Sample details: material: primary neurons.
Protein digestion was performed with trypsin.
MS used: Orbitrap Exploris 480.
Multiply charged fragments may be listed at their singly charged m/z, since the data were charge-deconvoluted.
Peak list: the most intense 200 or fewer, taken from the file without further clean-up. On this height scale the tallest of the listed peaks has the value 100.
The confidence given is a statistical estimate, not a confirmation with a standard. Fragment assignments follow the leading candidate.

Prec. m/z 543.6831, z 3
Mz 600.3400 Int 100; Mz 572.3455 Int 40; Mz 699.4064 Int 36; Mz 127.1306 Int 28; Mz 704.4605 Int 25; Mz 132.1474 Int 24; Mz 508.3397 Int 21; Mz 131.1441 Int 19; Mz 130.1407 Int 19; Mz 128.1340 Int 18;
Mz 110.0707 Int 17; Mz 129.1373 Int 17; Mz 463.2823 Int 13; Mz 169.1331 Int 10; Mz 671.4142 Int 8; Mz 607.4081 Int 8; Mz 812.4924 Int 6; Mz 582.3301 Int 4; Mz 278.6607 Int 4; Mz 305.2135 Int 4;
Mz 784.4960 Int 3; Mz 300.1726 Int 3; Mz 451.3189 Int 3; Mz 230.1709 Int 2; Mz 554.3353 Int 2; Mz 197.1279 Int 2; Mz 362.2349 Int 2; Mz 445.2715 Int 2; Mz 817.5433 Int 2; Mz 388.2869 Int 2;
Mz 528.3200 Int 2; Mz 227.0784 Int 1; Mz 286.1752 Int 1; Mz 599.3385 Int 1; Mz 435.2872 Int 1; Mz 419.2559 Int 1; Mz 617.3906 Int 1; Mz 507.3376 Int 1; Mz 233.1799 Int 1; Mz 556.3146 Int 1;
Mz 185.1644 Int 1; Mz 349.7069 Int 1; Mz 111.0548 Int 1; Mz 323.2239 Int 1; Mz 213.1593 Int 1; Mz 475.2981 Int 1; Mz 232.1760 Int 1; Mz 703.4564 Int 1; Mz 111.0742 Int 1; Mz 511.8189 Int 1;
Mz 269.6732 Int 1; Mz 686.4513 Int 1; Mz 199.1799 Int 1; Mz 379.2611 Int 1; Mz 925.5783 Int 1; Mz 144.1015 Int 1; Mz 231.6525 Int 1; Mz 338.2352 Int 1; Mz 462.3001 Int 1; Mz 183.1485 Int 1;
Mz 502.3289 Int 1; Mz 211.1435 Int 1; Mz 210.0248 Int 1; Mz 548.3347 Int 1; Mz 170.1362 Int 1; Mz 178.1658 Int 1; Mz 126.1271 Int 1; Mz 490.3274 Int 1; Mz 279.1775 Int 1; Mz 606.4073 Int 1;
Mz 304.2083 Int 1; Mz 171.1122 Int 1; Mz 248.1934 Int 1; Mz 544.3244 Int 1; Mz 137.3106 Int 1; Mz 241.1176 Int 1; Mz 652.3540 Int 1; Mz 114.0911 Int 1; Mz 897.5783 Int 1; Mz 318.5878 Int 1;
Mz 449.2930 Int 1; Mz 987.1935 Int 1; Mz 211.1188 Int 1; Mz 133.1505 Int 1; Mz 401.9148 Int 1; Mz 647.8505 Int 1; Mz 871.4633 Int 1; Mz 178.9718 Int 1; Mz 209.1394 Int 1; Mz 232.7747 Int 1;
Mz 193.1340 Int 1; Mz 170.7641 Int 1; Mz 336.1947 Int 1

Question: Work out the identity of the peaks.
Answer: 451.3189 = y1, 508.3397 = y2, 607.4081 = y3, 304.2083 = y3(2+), 704.4605 = y4, 817.5433 = y5, 362.2349 = b1, 463.2823 = b2, 600.3400 = b3, 699.4064 = b4, 812.4924 = b5, 925.5783 = b6, 511.8189 = b7(2+), 490.3274 = y2-18, 686.4513 = y4-18, 445.2715 = b2-18, 582.3301 = b3-18, 435.2872 = a2, 572.3455 = a3, 671.4142 = a4, 784.4960 = a5, 897.5783 = a6, 169.1331 = internal PV-28, 183.1485 = internal IP-28, 185.1644 = internal VI-28, 197.1279 = internal PV, 211.1435 = internal IP, 213.1593 = internal VI, 110.0707 = imm H, 305.2135 = cleaved tag, 126.1271 = reporter, 127.1306 = reporter, 128.1340 = reporter, 129.1373 = reporter, 130.1407 = reporter, 131.1441 = reporter, 132.1474 = reporter, 133.1505 = reporter, 111.0742 = imm H 13C, 170.1362 = internal PV-28 13C

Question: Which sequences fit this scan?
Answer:
1. (+304.21)-GTHVIIPVGK(+304.21) [0.99]

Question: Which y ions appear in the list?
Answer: y1, y2, y3, y4 and y5.

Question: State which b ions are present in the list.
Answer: b1, b2, b3, b4, b5, b6 and b7.